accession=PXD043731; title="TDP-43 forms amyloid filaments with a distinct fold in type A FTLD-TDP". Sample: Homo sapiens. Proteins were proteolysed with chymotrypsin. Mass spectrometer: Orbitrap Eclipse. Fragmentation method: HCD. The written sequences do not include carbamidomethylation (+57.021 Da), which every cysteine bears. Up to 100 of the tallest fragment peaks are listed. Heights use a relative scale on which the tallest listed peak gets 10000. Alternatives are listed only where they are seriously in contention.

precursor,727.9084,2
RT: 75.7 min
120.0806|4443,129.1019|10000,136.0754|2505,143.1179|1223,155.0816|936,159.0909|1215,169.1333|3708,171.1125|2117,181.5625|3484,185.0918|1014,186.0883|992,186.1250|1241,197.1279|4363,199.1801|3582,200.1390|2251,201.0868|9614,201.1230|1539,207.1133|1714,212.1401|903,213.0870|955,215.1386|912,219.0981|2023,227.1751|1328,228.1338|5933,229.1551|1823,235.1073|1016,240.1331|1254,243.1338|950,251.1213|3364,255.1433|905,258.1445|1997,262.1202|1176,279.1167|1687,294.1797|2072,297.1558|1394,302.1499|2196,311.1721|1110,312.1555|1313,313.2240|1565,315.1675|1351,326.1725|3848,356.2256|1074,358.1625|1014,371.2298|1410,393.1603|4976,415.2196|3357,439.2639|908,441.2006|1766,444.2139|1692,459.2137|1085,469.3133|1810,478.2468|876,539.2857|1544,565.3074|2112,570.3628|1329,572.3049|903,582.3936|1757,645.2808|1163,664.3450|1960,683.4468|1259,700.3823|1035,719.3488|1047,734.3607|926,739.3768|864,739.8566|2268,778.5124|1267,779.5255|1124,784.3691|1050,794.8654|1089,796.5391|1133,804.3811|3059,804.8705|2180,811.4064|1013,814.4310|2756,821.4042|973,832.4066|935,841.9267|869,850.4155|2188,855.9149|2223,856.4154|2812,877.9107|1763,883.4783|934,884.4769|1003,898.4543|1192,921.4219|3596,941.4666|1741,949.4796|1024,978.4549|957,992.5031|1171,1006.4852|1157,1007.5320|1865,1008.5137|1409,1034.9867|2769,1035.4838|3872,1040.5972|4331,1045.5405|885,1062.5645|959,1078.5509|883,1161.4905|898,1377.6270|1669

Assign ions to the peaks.
y(2) +EA = 219.0981, y(4) +PV = 415.2196, b(2) +LI = 227.1751, b(4) +KN = 469.3133, b(5) +L = 582.3936, b(6) +T = 683.4468, b(7) +I = 796.5391, b(9) +ED = 1040.5972, y(2)-H2O = 201.0868, b(7)-H2O = 778.5124, a(2) = 199.1801

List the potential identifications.
1. LIKNLTIEDPVEA (firm)